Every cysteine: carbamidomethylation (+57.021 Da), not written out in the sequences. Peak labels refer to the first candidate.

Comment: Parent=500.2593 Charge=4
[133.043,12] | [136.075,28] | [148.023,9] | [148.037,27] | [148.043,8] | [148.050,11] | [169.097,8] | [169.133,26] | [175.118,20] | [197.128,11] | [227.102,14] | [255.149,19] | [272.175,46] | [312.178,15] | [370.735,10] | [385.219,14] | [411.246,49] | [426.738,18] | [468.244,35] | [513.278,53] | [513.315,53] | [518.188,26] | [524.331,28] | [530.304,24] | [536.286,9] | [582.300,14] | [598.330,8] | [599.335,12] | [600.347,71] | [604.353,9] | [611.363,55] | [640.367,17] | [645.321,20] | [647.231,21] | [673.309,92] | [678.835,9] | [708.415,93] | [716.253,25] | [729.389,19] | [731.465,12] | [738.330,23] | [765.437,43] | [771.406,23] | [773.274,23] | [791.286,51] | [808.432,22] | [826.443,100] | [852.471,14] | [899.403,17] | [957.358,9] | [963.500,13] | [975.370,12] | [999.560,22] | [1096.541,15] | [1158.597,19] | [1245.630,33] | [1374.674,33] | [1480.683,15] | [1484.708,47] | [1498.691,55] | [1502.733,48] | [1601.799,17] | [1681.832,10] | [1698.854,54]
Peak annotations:
468.244: y4
604.353: y5
370.735: y6(2+)
536.286: y9(2+)
1158.597: y10
1245.630: y11
1374.674: y12
1502.733: y13
1601.799: y14
1698.854: y15
678.835: y12-H2O(2+)
1484.708: y13-H2O
1681.832: y15-NH3
272.175: a2
Proposed peptide: WLPVQESSTDDK[+8.0142]K[+8.0142]PGER[+10.0083] (confidence 99%)
Modifications: a heavy SILAC label on K12, a heavy SILAC label on K13 and a heavy SILAC label on R17 | Formula: C67[13C]18H134N16[15N]8O30 | Precursor mass error: +0.8 ppm | Cleavages seen: 10 of 16 | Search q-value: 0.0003 | Source protein: Signal peptidase complex subunit 1 (SPCS1, Q9Y6A9) | Position in protein: 144-160 | Measured neutral mass: 1997.008 Da | Residues the ladder does not order: W1-L2, T9-D11, P14-R17

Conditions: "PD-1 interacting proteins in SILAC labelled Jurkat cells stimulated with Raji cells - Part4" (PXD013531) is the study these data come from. Source species: Homo sapiens. Sample conditions: strain: Jurkat T cells with heavy-labelled Raji B cells; material: PD-1-OST affinity-purified complexes from cell lysate; extract: Strep-Tactin affinity purification. enzyme=trypsin. Data acquired on Orbitrap Fusion Lumos. Where isotope peaks gave a fragment's charge, it was converted to its singly charged m/z.